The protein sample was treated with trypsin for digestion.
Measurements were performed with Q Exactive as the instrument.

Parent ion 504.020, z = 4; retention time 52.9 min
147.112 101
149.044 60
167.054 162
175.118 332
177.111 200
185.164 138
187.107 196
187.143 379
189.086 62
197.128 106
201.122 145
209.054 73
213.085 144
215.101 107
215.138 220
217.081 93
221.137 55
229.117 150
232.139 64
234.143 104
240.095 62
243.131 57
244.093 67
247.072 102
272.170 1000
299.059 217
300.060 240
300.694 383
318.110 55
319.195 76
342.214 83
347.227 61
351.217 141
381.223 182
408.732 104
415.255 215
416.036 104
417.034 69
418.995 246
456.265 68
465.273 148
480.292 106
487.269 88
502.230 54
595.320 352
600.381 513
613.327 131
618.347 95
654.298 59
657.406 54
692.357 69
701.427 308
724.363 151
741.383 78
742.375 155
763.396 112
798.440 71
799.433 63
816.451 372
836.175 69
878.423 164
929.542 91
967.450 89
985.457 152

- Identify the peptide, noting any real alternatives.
  ELRVDEQDVIDTPSLKR (prob. 99%)

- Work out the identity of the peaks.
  {"y(5)": 600.381, "y(5)(2+)": 300.694, "y(7)": 816.451, "b(5)-H2O": 595.320, "y(1)": 175.118, "y(6)": 701.427, "a(2)": 215.138, "int VD-CO": 187.107, "b(3)-H2O": 381.223, "b(6)": 742.375, "b(8)": 985.457, "b(6)-H2O": 724.363, "int ID": 229.117, "y(8)(2+)": 465.273, "int SL": 201.122, "y(6)(2+)": 351.217, "b(5)": 613.327, "int VD": 215.101, "b(4)-H2O": 480.292, "y(7)(2+)": 408.732, "int DT": 217.081, "y(8)": 929.542, "b(8)-H2O": 967.450, "y(6)-H2O(2+)": 342.214, "y(7)-H2O": 798.440, "y(12)-NH3(2+)": 692.357, "y(8)-H2O(2+)": 456.265, "int QD": 244.093, "y(7)-NH3": 799.433, "int DT-CO": 189.086, "b(2)": 243.131}

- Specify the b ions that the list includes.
  b2, b5, b6 and b8.